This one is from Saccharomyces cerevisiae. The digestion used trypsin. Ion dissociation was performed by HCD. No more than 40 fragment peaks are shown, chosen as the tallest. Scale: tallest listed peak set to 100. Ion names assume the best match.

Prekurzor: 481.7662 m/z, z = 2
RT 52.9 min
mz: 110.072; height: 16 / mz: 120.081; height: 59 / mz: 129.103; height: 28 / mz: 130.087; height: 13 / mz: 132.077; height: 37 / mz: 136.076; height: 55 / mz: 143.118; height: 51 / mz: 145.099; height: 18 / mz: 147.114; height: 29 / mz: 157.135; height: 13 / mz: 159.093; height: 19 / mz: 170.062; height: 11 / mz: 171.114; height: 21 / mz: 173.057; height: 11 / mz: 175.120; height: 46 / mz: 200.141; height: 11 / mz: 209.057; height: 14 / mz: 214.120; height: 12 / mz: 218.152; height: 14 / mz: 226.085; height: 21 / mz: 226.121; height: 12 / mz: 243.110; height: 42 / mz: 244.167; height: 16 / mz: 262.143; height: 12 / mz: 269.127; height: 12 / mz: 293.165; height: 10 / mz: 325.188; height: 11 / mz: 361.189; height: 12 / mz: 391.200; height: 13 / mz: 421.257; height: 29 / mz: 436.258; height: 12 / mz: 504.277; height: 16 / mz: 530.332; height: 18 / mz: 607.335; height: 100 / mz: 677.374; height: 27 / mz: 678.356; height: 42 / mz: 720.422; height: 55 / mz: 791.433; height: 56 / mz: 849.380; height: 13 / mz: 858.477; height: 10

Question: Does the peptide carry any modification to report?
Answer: Modifications to report: none.

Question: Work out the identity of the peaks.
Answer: 175.120 [y1]; 421.257 [y3]; 607.335 [y4]; 720.422 [y5]; 243.110 [b2]; 226.085 [b2-NH3]; 120.081 [imm. F]; 159.093 [imm. W]

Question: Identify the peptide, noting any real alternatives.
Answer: NQIWFVR (95%)

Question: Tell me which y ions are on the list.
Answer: y1, y3, y4 and y5.

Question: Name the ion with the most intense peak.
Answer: m/z 607.335: y4, the last 4 residues (WFVR), charge 1+.

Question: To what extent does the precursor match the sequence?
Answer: Error +4.6 ppm vs. calculated m/z 481.7640.